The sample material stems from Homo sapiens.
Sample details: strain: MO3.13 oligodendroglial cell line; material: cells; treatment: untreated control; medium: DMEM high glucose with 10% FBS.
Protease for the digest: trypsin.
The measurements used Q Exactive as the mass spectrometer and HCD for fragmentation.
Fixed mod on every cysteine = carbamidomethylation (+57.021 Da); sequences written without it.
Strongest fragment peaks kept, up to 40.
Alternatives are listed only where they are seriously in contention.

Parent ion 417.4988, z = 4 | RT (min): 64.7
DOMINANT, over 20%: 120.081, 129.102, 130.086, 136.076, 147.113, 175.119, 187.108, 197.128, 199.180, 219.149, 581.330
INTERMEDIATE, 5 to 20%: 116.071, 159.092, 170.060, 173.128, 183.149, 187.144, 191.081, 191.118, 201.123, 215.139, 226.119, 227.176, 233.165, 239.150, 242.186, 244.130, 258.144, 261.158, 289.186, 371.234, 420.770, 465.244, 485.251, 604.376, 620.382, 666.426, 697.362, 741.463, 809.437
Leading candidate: ELLKDVEVVRPLEK (confidence 60%)
Peak assignments: 129.102 is y1-H2O | 130.086 is y1-NH3 | 147.113 is y1 | 215.139 is a2 | 258.144 is y2-H2O | 371.234 is y6^2 | 420.770 is y7^2 | 581.330 is b5-H2O | 741.463 is y6 | 809.437 is b7-H2O